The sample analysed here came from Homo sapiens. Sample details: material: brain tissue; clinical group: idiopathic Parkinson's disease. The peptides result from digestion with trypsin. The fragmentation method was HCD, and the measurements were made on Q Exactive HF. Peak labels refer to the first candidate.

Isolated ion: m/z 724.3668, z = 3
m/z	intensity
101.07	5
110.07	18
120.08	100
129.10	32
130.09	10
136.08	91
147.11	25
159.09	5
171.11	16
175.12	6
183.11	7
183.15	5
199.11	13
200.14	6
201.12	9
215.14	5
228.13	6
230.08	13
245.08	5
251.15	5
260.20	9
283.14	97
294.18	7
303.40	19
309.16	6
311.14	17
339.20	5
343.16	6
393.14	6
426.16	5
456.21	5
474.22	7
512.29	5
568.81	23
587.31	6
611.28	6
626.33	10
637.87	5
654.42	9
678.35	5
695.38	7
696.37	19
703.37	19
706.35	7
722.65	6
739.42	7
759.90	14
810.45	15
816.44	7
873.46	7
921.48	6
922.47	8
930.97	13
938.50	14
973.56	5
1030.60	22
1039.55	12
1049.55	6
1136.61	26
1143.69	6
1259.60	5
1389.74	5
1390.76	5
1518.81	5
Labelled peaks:
147.11 → y1+
260.20 → y2+
654.42 → y6+
1030.60 → y9+
1143.69 → y10+
637.87 → y11++
1389.74 → y12+
695.38 → y12++
1518.81 → y13+
759.90 → y13++
816.44 → y14++
873.46 → y15++
930.97 → y16++
311.14 → b2+
426.16 → b3+
129.10 → y1-H2O+
130.09 → y1-NH3+
922.47 → y16-NH3++
283.14 → a2+
171.11 → int. IG
183.11 → int. SL-H2O
200.14 → int. NI-CO
201.12 → int. SL
228.13 → int. NI
230.08 → int. DN
245.08 → int. ED
343.16 → int. DNI
393.14 → int. YDN
120.08 → immonium F
136.08 → immonium Y
1390.76 → y12+ isotope
Sequence: FYDNIEDMIGYRPPSLIK (confident, 99%)
Calculated mass: 2170.0769 Da | Bond coverage: 11 of 17 | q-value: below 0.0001 | Source protein: Sodium- and chloride-dependent GABA transporter 3 (SLC6A11, P48066) | Location: 496-513